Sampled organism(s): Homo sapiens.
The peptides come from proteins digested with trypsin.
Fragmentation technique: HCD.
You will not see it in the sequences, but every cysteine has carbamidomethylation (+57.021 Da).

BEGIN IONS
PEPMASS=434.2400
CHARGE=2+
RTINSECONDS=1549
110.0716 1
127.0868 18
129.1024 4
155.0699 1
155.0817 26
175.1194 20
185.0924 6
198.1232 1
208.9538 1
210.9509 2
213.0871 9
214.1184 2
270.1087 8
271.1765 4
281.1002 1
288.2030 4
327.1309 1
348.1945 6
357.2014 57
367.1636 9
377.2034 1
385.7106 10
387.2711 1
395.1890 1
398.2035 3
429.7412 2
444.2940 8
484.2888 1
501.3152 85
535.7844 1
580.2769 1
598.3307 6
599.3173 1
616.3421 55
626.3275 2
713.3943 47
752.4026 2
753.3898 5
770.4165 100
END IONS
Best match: PGPDGGVLR - 99%
Modified residues: none
Theoretical neutral mass: 866.4610 Da
Mass error: +5.1 ppm
Share of listed intensity explained: 96%
Bond coverage: 8 of 8
From protein: Regulator of G-protein signaling 3 (RGS3, P49796)
Position in protein: 381-389
Observed mass: 866.465 Da
Stretches of unproven order: none
Identified fragments: 127.09 (a2) | 155.08 (b2) | 175.12 (y1) | 185.09 (PD-CO internal) | 213.09 (PD internal) | 214.12 (GGV internal) | 270.11 (GPD internal) | 271.18 (y2-NH3) | 288.20 (y2) | 327.13 (GPDG internal) | 348.19 (y7-H2O++) | 357.20 (y7++) | 367.16 (b4) | 385.71 (y8++) | 387.27 (y3) | 444.29 (y4) | 484.29 (y5-NH3) | 501.32 (y5) | 580.28 (b7) | 598.33 (y6-H2O) | 599.32 (y6-NH3) | 616.34 (y6) | 713.39 (y7) | 752.40 (y8-H2O) | 753.39 (y8-NH3) | 770.42 (y8)